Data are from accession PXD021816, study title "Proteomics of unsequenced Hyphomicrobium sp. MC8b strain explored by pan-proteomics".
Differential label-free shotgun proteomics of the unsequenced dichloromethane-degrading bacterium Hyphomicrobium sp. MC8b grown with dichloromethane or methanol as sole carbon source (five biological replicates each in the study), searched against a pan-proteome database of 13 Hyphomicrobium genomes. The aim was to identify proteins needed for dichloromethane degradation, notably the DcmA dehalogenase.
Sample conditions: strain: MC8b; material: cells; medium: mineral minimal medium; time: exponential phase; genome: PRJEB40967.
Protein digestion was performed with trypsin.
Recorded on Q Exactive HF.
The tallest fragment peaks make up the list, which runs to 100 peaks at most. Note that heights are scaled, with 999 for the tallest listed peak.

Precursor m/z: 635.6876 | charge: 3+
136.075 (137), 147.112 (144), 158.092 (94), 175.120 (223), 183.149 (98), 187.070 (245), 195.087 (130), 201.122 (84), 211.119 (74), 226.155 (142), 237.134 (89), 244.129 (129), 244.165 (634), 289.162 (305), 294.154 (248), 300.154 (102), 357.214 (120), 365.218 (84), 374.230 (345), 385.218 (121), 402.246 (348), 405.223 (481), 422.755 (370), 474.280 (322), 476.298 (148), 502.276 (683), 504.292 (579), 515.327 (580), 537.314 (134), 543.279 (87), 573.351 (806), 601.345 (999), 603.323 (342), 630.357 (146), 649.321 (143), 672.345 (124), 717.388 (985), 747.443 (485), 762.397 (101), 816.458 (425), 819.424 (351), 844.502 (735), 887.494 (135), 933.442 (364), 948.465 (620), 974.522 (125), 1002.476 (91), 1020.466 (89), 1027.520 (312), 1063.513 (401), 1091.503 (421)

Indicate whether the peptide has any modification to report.
No.

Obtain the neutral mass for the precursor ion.
Neutral mass = 3 × (m/z − 1.00728) = 1904.041 Da.

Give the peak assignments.
147.112 = y1, 244.165 = y2, 537.314 = y5, 747.443 = y7, 374.230 = y7^2+, 844.502 = y8, 422.755 = y8^2+, 244.129 = b2, 357.214 = b3, 649.321 = b5, 762.397 = b6, 819.424 = b7, 948.465 = b8, 226.155 = y2-H2O, 294.154 = int. GHV, 300.154 = int. EIG, 365.218 = int. PPLG, 405.223 = int. PLGH, 502.276 = int. PPLGH, 504.292 = int. PLGHV, 601.345 = int. PPLGHV, 136.075 = immonium Y

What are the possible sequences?
KDLYEIGEIPPLGHVPK (prob. 99%)

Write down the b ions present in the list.
b2, b3, b5, b6, b7 and b8.

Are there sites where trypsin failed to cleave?
missed=1; after K1.

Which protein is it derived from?
Crotonyl-CoA carboxylase/reductase (SAMN04488557_0099, A0A1I7MTN1, Hyphomicrobium facile), residues 23 to 39; it is shared, with other genes numbering 1.

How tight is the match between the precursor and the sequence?
The calculated m/z comes out at 635.6875, for an error of +0.1 ppm.